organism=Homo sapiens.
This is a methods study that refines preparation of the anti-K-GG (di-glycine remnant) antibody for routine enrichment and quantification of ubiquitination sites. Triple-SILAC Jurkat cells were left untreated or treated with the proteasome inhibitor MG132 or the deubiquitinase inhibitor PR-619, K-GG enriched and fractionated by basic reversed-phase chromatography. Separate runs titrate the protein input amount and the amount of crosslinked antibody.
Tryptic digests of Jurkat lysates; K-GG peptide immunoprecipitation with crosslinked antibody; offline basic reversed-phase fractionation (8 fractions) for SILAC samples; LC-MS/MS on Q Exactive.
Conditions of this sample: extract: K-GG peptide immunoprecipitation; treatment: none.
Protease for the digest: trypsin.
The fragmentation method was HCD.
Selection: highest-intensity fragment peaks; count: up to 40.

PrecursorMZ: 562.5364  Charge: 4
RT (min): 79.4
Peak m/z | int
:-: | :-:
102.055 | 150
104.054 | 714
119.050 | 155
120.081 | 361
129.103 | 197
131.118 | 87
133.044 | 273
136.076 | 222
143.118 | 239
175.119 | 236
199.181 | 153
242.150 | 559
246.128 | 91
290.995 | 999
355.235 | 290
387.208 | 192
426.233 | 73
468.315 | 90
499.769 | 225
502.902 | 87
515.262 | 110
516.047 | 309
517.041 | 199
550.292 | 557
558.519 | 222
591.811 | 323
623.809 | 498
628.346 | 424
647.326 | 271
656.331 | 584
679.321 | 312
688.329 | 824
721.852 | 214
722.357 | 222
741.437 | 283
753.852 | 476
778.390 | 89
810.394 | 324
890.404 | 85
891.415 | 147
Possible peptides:
1. IQLLC[Carbamidomethyl]LMEM[Oxidation]TFTRPANHR 99%
Modifications: carbamidomethylation on C5 and oxidation on M9; Molecular formula: C96H159N29O27S3; Theoretical neutral mass: 2246.1122 Da; Precursor error: +1.9 ppm; Matched intensity: 72%; Bonds covered: 11 of 17
Assigned peaks: 102.055: immonium E, 104.054: immonium M, 120.081: immonium F, 133.044: immonium C(cam), 175.119: y1, 242.150: b2, 355.235: b3, 387.208: int(LLC[Carbamidomethyl]), 426.233: y7²⁺, 468.315: b4, 499.769: y8²⁺, 502.902: y12³⁺, 515.262: int(QLLC[Carbamidomethyl]), 550.292: y9²⁺, 591.811: y10-CH4SO²⁺, 623.809: y10²⁺, 628.346: b5, 656.331: y11-CH4SO²⁺, 679.321: y11-H2O²⁺, 688.329: y11²⁺, 721.852: y12-CH4SO²⁺, 722.357: y12-CH4SO²⁺ M+1, 741.437: b6, 753.852: y12²⁺, 778.390: y13-CH4SO²⁺, 810.394: y13²⁺, 890.404: y14²⁺